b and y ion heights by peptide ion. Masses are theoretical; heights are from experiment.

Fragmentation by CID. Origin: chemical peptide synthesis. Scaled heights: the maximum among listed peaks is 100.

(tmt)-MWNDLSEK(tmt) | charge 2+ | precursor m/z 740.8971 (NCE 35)
361.2107 21 b1
376.2757 27 y1
505.3183 9 y2
547.2900 13 b2
592.3503 25 y3
661.3329 13 b3
705.4344 92 y4
776.3599 100 b4
820.4614 13 y5
889.4440 14 b5
934.5043 23 y6
976.4760 8 b6
1105.5186 17 b7
1120.5836 38 y7

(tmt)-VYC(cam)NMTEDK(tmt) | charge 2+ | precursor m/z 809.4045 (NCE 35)
329.2386 32 b1
376.2757 97 y1
491.3027 22 y2
492.3019 23 b2
620.3453 12 y3
652.3326 16 b3
721.3929 30 y4
766.3755 23 b4
852.4334 18 y5
897.4160 19 b5
966.4764 23 y6
998.4637 12 b6
1126.5070 30 y7
1127.5062 37 b7
1242.5332 100 b8
1289.5703 67 y8

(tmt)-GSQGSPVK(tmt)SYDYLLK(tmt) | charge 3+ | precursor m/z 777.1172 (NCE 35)
287.1917 3 b1
374.2237 4 b2
376.2757 28 y1
489.3598 27 y2
502.2823 8 b3
559.3038 7 b4
600.3611 47 b8++
602.4438 18 y3
643.8771 29 b9++
646.3358 23 b5
725.4088 34 b10++
743.3885 2 b6
744.4473 21 y8++
765.5072 100 y4
782.9222 95 b11++
793.9816 1 y9++
842.4570 47 b7
864.4539 38 b12++
880.5341 18 y5
886.0239 4 y11++
914.5347 8 y12++
920.9959 28 b13++
977.5380 36 b14++
978.5640 20 y13++
1022.0800 11 y14++
1043.5974 11 y6
1130.6295 17 y7
1199.7148 1 b8
1487.8873 2 y8
1564.8372 4 b11
1684.0085 2 y10

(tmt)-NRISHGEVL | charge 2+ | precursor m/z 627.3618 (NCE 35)
231.1703 2 y2
344.2131 2 b1
350.7188 1 b4++
419.2483 9 b5++
447.7590 7 b6++
500.3142 5 b2
512.2803 100 b7++
554.2933 8 y5
561.8145 64 b8++
641.3253 1 y6
700.4304 3 b4
754.4094 1 y7
837.4893 3 b5
910.5105 2 y8
1023.5533 1 b7

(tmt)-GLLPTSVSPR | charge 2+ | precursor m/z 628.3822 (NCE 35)
272.1717 6 y2
287.1917 22 b1
359.2037 4 y3
372.2060 25 y7++
400.2757 62 b2
458.2722 3 y4
485.2900 18 y9++
513.3598 83 b3
545.3042 5 y5
610.4125 4 b4
646.3519 4 y6
711.4603 9 b5
743.4046 100 y7
798.4922 18 b6
856.4887 33 y8
897.5607 18 b7
969.5728 10 y9
984.5927 35 b8
1081.6455 5 b9

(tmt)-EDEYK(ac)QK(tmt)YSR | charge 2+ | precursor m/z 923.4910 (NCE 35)
359.2128 16 b1
425.2143 7 y3
474.2397 85 b2
540.8218 2 y6++
603.2823 33 b3
622.3535 18 y7++
686.8748 100 y8++
711.3875 18 b7++
744.3882 64 y9++
766.3456 15 b4
782.4722 17 y4
792.9191 26 b8++
836.4351 44 b9++
910.5308 16 y5
936.4512 16 b5
1064.5098 15 b6
1080.6364 23 y6
1243.6996 42 y7
1372.7422 69 y8
1421.7677 8 b7
1487.7692 24 y9
1584.8311 5 b8
1671.8630 20 b9

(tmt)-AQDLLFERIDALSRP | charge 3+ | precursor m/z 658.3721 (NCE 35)
301.2073 2 b1
359.2037 1 y3
429.2659 3 b2
464.2722 11 y8++
472.2878 3 y4
543.3250 32 y5
544.2928 56 b3
602.3276 15 y10++
715.8957 100 b10++
751.4142 10 b11++
770.4610 10 b5
771.4359 11 y7
772.9252 4 y13++
807.9563 11 b12++
836.9545 3 y14++
851.4723 7 b13++
917.5294 4 b6
1046.5720 5 b7

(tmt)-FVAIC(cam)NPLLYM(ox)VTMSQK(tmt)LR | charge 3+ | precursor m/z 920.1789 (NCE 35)
377.2386 33 b1
476.3070 33 b2
547.3442 33 b3
660.4282 33 b4
860.5515 67 y5
934.5018 67 b6
1092.6396 67 y7
1142.1149 67 y17++
1191.7081 100 y8
1292.7089 33 b18++

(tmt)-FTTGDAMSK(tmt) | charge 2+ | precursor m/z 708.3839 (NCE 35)
376.2757 10 y1
377.2386 19 b1
463.3078 15 y2
478.2863 12 b2
520.2682 4 y8++
579.3340 7 b3
594.3483 12 y3
636.3555 6 b4
665.3854 100 y4
751.3824 94 b5
780.4123 8 y5
822.4195 10 b6
837.4338 16 y6
938.4814 19 y7
953.4600 9 b7
1039.5292 29 y8
1040.4921 15 b8

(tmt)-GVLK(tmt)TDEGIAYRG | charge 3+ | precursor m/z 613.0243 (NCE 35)
287.1917 3 b1
386.2601 8 b2
395.2037 2 y3
428.8047 12 b4++
466.2408 4 y4
479.3285 6 b5++
491.2354 3 y9++
499.3441 5 b3
536.8420 100 b6++
579.3250 7 y5
601.3633 22 b7++
629.8740 32 b8++
636.3464 24 y6
669.8644 7 y10++
686.4160 37 b9++
721.9346 56 b10++
726.4064 11 y11++
765.3890 61 y7
775.9406 4 y12++
803.4662 16 b11++
856.6021 1 b4
880.4159 4 y8
881.5168 2 b12++
981.4636 4 y9

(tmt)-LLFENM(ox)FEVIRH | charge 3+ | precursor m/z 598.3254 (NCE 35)
312.1779 14 y2
327.1901 2 y5++
343.2543 2 b1
400.7243 9 y6++
425.2619 19 y3
456.3383 16 b2
474.2420 10 y7++
524.3303 33 y4
531.2635 22 y8++
603.4067 12 b3
653.3729 40 y5
732.4493 28 b4
800.4413 38 y6
819.4498 100 b11++
846.4922 22 b5
947.4767 2 y7
993.5276 17 b6
1269.6387 2 b8

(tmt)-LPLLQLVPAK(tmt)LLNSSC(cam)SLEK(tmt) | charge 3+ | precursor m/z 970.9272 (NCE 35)
343.2543 11 b1
376.2757 4 y1
505.3183 2 y2
553.3911 5 b3
618.4024 2 y3
666.4752 5 b4
705.4344 2 y4
766.5206 4 b10++
794.5338 7 b5
823.0627 5 b11++
865.4651 3 y5
869.0027 2 y11++
879.6047 7 b12++
904.5212 2 y12++
907.6178 9 b6
936.6262 8 b13++
952.4971 4 y6
953.0476 29 y13++
980.1422 1 b14++
1002.5818 7 y14++
1006.6862 12 b7
1023.6582 2 b15++
1039.5292 6 y7
1059.1239 9 y15++
1103.7390 2 b8
1123.1532 7 y16++
1147.1896 2 b17++
1153.5720 7 y8
1179.6952 7 y17++
1203.7316 2 b18++
1236.2372 2 y18++
1266.6561 5 y9
1268.2528 8 b19++
1284.7635 100 y19++
1379.7402 6 y10
1905.0880 11 y13

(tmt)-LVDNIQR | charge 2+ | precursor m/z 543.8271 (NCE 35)
175.1190 7 y1
303.1775 2 y2
343.2543 13 b1
416.2616 2 y3
442.3227 10 b2
530.3045 100 y4
557.3496 88 b3
645.3315 7 y5
671.3926 21 b4
744.3999 16 y6
784.4766 19 b5
912.5352 20 b6

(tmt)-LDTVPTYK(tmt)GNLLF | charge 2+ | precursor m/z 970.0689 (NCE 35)
343.2543 6 b1
458.2812 35 b2
542.3236 2 y7++
559.3289 25 b3
641.3738 3 y9++
658.3973 43 b4
688.9131 11 b8++
717.4238 5 b9++
741.4319 1 y11++
755.4501 2 b5
774.4453 19 b10++
830.9874 61 b11++
856.4977 6 b6
887.5294 100 b12++
920.5767 8 y6
1019.5611 2 b7
1083.6400 5 y7
1184.6876 2 y8
1281.7405 89 y9
1380.8088 7 y10
1433.8405 2 b9
1481.8566 25 y11
1596.8834 10 y12